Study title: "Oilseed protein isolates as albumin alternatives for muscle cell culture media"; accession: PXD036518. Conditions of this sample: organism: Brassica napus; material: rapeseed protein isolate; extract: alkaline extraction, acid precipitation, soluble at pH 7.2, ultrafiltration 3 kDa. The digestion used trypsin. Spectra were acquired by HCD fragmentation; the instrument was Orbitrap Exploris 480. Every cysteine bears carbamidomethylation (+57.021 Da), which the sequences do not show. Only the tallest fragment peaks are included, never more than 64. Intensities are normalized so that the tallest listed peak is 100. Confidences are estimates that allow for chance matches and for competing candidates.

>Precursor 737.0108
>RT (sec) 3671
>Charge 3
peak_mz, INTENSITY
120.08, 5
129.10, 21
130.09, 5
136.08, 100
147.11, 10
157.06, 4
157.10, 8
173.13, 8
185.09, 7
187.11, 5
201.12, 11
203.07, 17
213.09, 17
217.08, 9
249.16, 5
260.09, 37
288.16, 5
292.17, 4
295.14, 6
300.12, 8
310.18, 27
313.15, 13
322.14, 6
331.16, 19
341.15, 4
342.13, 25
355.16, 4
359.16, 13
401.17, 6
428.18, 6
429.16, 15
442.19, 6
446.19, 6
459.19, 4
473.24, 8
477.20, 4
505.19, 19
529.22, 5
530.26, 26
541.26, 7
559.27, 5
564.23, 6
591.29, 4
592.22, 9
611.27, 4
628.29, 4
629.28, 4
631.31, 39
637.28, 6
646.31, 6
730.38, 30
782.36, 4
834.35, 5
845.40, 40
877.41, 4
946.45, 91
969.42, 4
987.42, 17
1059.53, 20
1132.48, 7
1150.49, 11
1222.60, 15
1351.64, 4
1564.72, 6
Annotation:
ion	m/z
y1-H2O	129.10
y1-NH3	130.09
imm Y	136.08
y1	147.11
internal GV	157.10
internal SL-CO	173.13
internal SP	185.09
internal VS	187.11
internal SL	201.12
b2	203.07
internal PD	213.09
internal TD	217.08
b3	260.09
internal SLS	288.16
y2-H2O	292.17
internal SPD	300.12
y2	310.18
internal TGY	322.14
a4	331.16
b4-H2O	341.15
internal PDE	342.13
b4	359.16
b5-H2O	428.18
internal SPDE	429.16
b5	446.19
y3	473.24
internal PDEY	505.19
y4	530.26
b6-H2O	541.26
b6	559.27
b7-H2O	628.29
y5	631.31
b7	646.31
y6	730.38
y13++	782.36
y7	845.40
y8	946.45
b10-H2O	969.42
b10	987.42
y9	1059.53
b11-H2O	1132.48
b11	1150.49
y10	1222.60
y11	1351.64
Suggested sequence: SDGVSLSPDEYITDVTGYYK (prob. 99%)
Elemental formula: C98H145N21O37 | Precursor mass error: -0.2 ppm | Share of listed intensity explained: 87% | Backbone bonds with an ion: 17 of 19 | Observed mass: 2208.011 Da | Residues the ladder does not order: S1-D2, P8-D9